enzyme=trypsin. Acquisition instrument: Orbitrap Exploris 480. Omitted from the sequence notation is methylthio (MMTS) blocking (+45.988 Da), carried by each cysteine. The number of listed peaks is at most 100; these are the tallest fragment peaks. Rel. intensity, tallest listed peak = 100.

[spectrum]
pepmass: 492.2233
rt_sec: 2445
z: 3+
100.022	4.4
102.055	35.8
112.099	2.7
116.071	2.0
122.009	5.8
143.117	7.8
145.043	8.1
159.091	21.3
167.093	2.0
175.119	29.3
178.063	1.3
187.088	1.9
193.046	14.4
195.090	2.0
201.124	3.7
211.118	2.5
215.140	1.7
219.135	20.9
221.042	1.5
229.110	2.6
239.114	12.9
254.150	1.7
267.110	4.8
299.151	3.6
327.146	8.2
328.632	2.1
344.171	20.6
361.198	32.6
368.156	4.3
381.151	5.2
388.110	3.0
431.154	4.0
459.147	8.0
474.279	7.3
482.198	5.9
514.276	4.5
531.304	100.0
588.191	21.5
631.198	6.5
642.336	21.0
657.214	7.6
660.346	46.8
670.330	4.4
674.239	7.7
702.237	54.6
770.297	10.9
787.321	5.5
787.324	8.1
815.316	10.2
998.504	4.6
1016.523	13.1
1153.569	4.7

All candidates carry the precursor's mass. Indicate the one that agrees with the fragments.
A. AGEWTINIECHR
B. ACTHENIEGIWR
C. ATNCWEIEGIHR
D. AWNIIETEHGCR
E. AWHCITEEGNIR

Chosen: B (ACTHENIEGIWR).

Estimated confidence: 99%
Fragment annotation:
531.304  y4
702.237  b6
660.346  y5
102.055  imm. E
361.198  y2
175.119  y1
588.191  b5
159.091  imm. W
642.336  y5-H2O
344.171  y2-NH3
193.046  a2
1016.523  y8
239.114  internal TH
815.316  b7
459.147  b4
674.239  a6
474.279  y3
482.198  internal THEN
787.321  a7
381.151  internal HEN
267.110  internal HE
1153.569  y9
998.504  y8-H2O
514.276  y4-NH3
368.156  internal THE
431.154  a4
388.110  internal CTH
211.118  internal TH-CO
221.042  b2